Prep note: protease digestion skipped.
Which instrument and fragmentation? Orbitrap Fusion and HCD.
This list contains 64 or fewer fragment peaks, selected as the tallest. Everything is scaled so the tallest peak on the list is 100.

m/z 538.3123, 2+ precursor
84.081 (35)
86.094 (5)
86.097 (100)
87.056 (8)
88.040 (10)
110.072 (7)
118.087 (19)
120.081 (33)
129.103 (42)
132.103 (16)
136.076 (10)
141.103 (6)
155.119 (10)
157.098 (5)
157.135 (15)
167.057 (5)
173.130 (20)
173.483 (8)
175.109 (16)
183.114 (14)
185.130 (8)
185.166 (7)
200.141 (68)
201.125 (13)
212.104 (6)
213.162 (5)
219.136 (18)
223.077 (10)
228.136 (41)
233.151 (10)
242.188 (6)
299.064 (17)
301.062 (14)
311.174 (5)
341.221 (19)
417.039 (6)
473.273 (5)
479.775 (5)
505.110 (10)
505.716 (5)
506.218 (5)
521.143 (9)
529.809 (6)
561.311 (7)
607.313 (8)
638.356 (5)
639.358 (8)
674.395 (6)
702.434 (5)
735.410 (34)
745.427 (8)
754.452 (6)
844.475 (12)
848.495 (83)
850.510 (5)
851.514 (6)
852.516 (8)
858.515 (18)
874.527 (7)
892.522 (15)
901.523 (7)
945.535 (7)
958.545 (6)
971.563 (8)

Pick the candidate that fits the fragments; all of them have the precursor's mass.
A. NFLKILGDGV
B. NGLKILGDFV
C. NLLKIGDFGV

Answer: C (NLLKIGDFGV). The number of matched b and y ions is 5 for A, 3 for B and 11 for C.

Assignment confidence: 99%
Labelled peaks: 118.087 [y1]; 175.109 [y2]; 607.313 [y6]; 735.410 [y7]; 848.495 [y8]; 228.136 [b2]; 341.221 [b3]; 754.452 [b7]; 901.523 [b8]; 958.545 [b9]; 479.775 [b9^2+]; 157.098 [y2-18]; 87.056 [a1]; 200.141 [a2]; 242.188 [int. LK]; 84.081 [immonium K-17]; 86.097 [immonium L/I]; 88.040 [immonium D]; 120.081 [immonium F]